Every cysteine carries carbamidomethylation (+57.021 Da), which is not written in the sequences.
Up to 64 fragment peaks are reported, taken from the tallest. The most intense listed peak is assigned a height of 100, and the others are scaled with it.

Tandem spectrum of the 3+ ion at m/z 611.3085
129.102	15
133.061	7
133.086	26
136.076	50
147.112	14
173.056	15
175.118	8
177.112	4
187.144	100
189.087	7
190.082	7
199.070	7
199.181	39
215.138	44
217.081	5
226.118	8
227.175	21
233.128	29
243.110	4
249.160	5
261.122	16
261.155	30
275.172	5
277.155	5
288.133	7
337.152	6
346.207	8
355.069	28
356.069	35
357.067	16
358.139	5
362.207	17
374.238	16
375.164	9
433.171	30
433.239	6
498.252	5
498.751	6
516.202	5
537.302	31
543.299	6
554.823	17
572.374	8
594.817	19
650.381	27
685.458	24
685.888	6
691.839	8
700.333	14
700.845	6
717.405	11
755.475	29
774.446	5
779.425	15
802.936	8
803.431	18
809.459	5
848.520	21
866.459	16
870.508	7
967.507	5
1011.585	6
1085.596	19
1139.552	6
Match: TLFAPYGDTSELYINK
Assignment confidence: 0.99
Competing matches: none close
PTMs: none
Molecular formula: C85H126N18O27
Error: -0.2 ppm
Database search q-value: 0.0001
From protein: RRM domain-containing protein (NEZAVI_LOCUS10099, A0A9P0MSG6)
Location: 171-186
Taxon: Nezara viridula
Precursor neutral mass: 1830.904 Da
Peak identities: 187.144 -> a2+, 136.076 -> imm Y, 215.138 -> b2+, 537.302 -> y4+, 433.171 -> int PYGD, 261.155 -> y2+, 650.381 -> y5+, 362.207 -> b3+, 374.238 -> y3+, 866.459 -> y7+, 129.102 -> y1-H2O+, 779.425 -> y6+, 700.333 -> y12++, 147.112 -> y1+, 1139.552 -> y10+, 433.239 -> b4+, 967.507 -> y8+

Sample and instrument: The sample was taken from Nezara viridula. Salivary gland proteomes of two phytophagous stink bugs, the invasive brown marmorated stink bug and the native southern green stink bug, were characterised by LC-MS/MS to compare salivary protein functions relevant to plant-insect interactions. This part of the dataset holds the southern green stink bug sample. Recorded for this sample: material: salivary glands; sex and stage: mature female; extract: soluble protein extract, trypsin digest. The proteins were cleaved with trypsin. The spectra were recorded on Q Exactive Plus.